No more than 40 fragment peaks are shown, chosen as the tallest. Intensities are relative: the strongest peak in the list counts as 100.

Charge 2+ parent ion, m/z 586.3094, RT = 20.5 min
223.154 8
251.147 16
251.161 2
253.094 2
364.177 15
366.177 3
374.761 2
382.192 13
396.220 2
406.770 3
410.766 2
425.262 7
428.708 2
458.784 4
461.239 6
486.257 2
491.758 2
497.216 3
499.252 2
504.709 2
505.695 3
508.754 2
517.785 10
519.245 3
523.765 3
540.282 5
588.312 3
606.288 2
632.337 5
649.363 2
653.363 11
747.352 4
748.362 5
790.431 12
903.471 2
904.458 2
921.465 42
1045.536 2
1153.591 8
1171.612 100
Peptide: HLMHLDHLR [confident, 99%]
Mods: none; Chemical formula: C51H82N18O12S; Precursor error: -3.2 ppm; Bonds covered: 7 of 8; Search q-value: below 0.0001; Protein match: Protein translocase subunit SecA (secA, B8H392); Residues: 789-797; Taxon: Caulobacter vibrioides; Measured neutral mass: 1170.604 Da; Termini: one end was not made by the enzyme; Order taken from the database: H7-L8
Matched peaks:
* 223.154 = a(2)
* 251.147 = b(2)
* 364.177 = b(3)-H2O
* 366.177 = internal HLD
* 382.192 = b(3)
* 425.262 = y(3)
* 461.239 = y(7)++
* 497.216 = internal MHLD
* 499.252 = b(8)++
* 517.785 = y(8)++
* 519.245 = b(4)
* 540.282 = y(4)
* 632.337 = b(5)
* 653.363 = y(5)
* 747.352 = b(6)
* 790.431 = y(6)
* 903.471 = y(7)-H2O
* 904.458 = y(7)-NH3
* 921.465 = y(7)
* 1171.612 = parent

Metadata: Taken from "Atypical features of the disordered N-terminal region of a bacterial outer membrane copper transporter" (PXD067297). The biological source of the sample is Caulobacter vibrioides NA1000. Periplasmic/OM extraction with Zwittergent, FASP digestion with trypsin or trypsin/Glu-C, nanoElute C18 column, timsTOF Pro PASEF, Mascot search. Recorded for this sample: strain: NA1000; medium: PYE. Cleavage enzyme: trypsin. Spectrometer: timsTOF Pro.